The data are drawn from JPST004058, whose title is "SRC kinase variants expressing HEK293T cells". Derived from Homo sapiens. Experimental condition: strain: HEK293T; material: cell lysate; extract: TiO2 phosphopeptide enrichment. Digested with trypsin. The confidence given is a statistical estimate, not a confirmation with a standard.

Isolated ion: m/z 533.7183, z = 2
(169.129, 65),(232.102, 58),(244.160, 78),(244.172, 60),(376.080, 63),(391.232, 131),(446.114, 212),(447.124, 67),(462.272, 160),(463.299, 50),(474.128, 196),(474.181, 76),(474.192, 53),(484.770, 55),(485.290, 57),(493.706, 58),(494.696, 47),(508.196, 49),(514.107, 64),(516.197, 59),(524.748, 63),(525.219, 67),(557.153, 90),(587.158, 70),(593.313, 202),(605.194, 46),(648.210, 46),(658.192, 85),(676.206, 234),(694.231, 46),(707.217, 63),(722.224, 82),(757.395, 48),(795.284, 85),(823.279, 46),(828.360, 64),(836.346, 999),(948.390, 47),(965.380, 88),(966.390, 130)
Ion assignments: 391.232 = y3, 446.114 = internal Y[Phospho]MA, 462.272 = y4, 474.128 = b3, 474.192 = y7-H2O^2, 587.158 = b4-H2O, 593.313 = y5, 648.210 = a5, 658.192 = b5-H2O, 676.206 = b5, 795.284 = a6, 823.279 = b6, 836.346 = y6, 965.380 = y7
Likeliest peptide: TEY[Phospho]MAFPK
Match confidence: very high
Modified residues: phosphorylation on Y3; Elemental formula: C46H68N9O16PS; Calculated monoisotopic mass: 1065.4242 Da; Bond coverage: 6 of 7; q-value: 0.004; From protein: Pericentriolar material 1 protein (PCM1, Q15154); Position in protein: 1174-1181; Order taken from the database: P7-K8